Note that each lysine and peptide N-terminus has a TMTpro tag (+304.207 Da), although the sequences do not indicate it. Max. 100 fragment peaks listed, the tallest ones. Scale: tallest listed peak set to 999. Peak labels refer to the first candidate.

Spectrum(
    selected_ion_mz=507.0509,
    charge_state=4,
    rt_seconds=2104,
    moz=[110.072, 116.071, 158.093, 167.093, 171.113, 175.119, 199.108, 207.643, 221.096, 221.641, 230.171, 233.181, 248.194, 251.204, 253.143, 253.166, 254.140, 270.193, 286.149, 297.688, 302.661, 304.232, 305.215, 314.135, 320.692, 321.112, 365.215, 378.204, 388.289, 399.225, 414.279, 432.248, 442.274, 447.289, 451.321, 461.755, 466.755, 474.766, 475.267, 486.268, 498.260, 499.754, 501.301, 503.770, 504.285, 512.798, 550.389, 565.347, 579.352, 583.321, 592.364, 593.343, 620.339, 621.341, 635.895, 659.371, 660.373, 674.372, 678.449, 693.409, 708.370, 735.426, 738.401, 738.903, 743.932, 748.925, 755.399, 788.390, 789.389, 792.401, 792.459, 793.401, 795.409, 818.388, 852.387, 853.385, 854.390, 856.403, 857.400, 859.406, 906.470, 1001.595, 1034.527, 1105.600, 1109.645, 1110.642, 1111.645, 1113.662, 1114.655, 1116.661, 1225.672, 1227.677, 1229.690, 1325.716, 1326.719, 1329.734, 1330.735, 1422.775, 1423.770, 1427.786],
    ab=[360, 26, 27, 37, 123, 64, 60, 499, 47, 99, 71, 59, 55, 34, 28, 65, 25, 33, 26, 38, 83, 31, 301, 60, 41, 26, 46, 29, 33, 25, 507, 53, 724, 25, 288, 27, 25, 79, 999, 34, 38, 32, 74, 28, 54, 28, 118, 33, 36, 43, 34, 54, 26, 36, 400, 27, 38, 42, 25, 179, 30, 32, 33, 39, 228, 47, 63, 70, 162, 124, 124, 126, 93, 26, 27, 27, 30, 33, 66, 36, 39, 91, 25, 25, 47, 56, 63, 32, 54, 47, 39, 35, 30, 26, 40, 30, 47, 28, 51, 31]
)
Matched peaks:
m/z 110.072: immonium H
m/z 171.113: int PT-28
m/z 199.108: int PT
m/z 221.641: b1(2+)
m/z 270.193: int IR
m/z 305.215: cleaved tag
m/z 314.135: int PTD
m/z 320.692: b3(2+)
m/z 378.204: b4(2+)
m/z 414.279: a1
m/z 442.274: b1
m/z 451.321: y1
m/z 486.268: int TDIR
m/z 501.301: y6(2+)
m/z 504.285: b6-17(2+)
m/z 512.798: b6(2+)
m/z 550.389: y2
m/z 579.352: y7(2+)
m/z 583.321: int PTDIR
m/z 635.895: y8(2+)
m/z 674.372: b9(2+)
m/z 678.449: y3
m/z 693.409: y9(2+)
m/z 735.426: y10-17(2+)
m/z 738.401: b10(2+)
m/z 738.903: b10(2+) iso1
m/z 743.932: y10(2+)
m/z 755.399: b4
m/z 792.459: y11(2+)
m/z 1001.595: y6
m/z 1329.734: b9-18
m/z 1330.735: b9-18 iso1
Interpretation: HPTDIRPPEQVK
ID confidence: confident, 99%
Modified residues: only the fixed ones
Precursor mass error: +4.0 ppm
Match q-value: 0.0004
Organism: Mus musculus

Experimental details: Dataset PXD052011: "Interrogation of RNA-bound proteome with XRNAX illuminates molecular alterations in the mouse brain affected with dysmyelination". Species sampled: Mus musculus. Experimental condition: material: whole brain. Protease: trypsin. Instrument: Q Exactive HF-X, HCD.